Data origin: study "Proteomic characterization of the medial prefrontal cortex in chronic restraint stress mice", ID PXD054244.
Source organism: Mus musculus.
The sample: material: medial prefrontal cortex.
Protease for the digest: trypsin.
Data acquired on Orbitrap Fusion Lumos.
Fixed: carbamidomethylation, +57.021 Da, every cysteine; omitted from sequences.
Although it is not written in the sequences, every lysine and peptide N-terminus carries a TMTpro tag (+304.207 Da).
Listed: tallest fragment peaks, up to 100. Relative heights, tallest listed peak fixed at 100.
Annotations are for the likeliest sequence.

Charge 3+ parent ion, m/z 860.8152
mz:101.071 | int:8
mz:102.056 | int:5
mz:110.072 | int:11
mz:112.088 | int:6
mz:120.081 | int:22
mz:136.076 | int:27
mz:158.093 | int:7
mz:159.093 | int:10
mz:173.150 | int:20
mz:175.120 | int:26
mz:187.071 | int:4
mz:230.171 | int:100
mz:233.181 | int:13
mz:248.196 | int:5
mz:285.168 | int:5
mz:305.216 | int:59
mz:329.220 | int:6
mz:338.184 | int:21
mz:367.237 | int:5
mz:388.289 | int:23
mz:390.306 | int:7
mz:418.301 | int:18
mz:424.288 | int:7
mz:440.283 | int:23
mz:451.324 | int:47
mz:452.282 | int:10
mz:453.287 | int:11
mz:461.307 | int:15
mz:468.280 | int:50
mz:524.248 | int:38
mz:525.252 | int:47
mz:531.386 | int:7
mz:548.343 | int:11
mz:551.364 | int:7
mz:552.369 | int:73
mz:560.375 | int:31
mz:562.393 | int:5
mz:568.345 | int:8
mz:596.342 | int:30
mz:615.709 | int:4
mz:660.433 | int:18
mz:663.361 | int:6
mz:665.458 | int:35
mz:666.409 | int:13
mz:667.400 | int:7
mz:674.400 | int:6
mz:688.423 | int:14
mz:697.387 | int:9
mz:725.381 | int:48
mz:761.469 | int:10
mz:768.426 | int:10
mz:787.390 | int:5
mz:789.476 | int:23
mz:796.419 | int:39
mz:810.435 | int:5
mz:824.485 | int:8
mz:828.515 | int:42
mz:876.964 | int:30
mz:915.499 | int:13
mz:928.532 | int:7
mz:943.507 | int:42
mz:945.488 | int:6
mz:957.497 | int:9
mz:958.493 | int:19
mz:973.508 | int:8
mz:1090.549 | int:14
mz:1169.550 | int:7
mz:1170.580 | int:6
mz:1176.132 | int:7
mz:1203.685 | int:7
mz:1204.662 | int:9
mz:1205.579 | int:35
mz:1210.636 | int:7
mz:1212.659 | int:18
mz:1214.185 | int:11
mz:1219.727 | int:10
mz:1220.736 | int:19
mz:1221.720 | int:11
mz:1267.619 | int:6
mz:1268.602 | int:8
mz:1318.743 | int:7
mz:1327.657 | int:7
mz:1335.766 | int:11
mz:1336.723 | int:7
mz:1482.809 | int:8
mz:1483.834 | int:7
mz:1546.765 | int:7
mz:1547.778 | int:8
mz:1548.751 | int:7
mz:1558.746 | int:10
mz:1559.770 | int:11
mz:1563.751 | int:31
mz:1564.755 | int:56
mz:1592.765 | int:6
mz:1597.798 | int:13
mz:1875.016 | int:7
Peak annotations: 451.32: y1; 552.37: y2; 665.46: y3; 828.52: y4; 688.42: y6²⁺; 928.53: y10²⁺; 468.28: b1; 596.34: b2; 725.38: b3; 796.42: b4; 1090.55: b6; 1205.58: b7; 876.96: b9²⁺; 958.49: b10²⁺; 810.44: b8-H2O²⁺; 440.28: a1; 568.35: a2; 697.39: a3; 768.43: a4; 663.36: int. DKD; 824.49: int. KDYI; 101.07: immonium Q; 102.06: immonium E; 120.08: immonium F; 136.08: immonium Y; 305.22: whole tag
Best match: YQEAFFDKDYITK (secure, 99%)
Modified residues: only the fixed ones | Error: +5.6 ppm | Share of listed intensity explained: 41% | Backbone bonds with an ion: 10 of 12 | Protein: Dedicator of cytokinesis protein 3 (Dock3, Q8CIQ7) | Location: 1556-1568 | Order taken from the database: K8-D9